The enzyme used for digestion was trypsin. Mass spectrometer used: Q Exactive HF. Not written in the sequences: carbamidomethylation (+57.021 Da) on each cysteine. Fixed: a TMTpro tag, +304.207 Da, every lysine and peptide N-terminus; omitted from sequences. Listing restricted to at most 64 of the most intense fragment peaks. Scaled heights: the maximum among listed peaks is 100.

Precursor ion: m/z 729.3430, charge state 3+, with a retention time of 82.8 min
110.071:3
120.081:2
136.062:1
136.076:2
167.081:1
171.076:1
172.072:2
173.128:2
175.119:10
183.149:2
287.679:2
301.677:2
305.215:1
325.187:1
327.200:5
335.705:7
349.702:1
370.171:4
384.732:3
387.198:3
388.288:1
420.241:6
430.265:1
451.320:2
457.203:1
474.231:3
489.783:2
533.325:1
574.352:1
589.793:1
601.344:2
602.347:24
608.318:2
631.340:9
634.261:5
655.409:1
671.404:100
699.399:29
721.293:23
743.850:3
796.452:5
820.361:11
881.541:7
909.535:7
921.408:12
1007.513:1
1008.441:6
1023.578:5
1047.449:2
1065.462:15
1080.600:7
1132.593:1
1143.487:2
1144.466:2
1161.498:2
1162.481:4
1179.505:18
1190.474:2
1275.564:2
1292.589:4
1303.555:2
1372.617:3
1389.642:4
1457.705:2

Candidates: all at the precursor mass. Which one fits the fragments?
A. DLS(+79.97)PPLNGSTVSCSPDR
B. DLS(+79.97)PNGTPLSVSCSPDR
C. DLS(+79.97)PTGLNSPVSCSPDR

A, which is DLS(+79.97)PPLNGSTVSCSPDR.

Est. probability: 0.99
Peaks accounted for: int NG at 172.072, y(1) at 175.119, whole tag at 305.215, int PLN at 325.187, y(3)-NH3 at 370.171, y(3) at 387.198, b(1) at 420.241, y(4)-NH3 at 457.203, y(4) at 474.231, b(2) at 533.325, b(3)-H3PO4 at 602.347, y(5) at 634.261, b(4)-H3PO4 at 699.399, y(6) at 721.293, y(14)++ at 743.850, b(5)-H3PO4 at 796.452, y(7) at 820.361, b(6)-H3PO4 at 909.535, y(8) at 921.408, b(6) at 1007.513, y(9) at 1008.441, b(7)-H3PO4 at 1023.578, y(10)-H2O at 1047.449, y(10) at 1065.462, b(8)-H3PO4 at 1080.600, y(11)-H2O at 1161.498, y(11)-NH3 at 1162.481, y(11) at 1179.505, y(12)-NH3 at 1275.564, y(12) at 1292.589, y(13)-NH3 at 1372.617, y(13) at 1389.642